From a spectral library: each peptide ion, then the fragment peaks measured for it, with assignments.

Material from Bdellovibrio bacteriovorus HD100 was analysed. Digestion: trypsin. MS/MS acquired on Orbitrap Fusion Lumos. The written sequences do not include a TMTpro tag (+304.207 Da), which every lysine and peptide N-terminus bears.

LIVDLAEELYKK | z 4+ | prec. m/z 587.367
180.007	4	?
186.358	4	?
209.520	4	?
226.810	14	?
226.825	100	?
228.037	4	?
243.422	4	?
305.213	6	intact tag
418.300	4	b(1)+
429.785	4	?
438.577	4	?
439.398	4	?
451.319	7	y(1)+
477.066	5	?
486.207	4	?
488.373	4	?
523.847	13	y(3)++
531.383	6	b(2)+
538.343	4	?
630.454	5	b(3)+
706.300	4	?
745.469	22	b(4)+
890.563	5	?
1212.844	4	?
1315.501	4	?
1364.167	5	?
1789.463	4	?
2249.073	4	?
How sure: very strong, 99%

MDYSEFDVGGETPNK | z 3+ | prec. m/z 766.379
120.080	18	immonium F
213.086	6	?
226.817	7	?
244.092	5	GGE internal
263.102	10	FD internal
305.213	9	intact tag
323.198	5	y(3)-NH3++
331.711	36	y(3)++
345.140	6	GGET internal
374.133	4	EFD-H2O internal
382.235	8	y(4)++
388.287	9	?
392.147	3	EFD internal
392.185	7	?
436.254	9	b(1)+
451.319	29	y(1)+
456.706	8	?
479.175	4	SEFD internal
494.772	3	y(7)-H2O++
548.335	4	y(2)-NH3+
551.281	27	b(2)+
565.362	30	y(2)+
645.388	4	y(3)-NH3+
662.414	100	y(3)+
686.353	3	a(3)+
714.344	28	b(3)+
734.925	5	?
763.461	14	y(4)+
783.365	15	b(4)-H2O+
801.375	23	b(4)+
902.424	5	a(5)+
912.405	6	b(5)-H2O+
930.417	49	b(5)+
988.535	3	y(7)-H2O+
1006.546	8	y(7)+
1077.485	7	b(6)+
1192.512	46	b(7)+
1291.579	5	b(8)+
1292.581	6	b(8)+ M+1
1348.601	3	b(9)+
How sure: very strong, 99%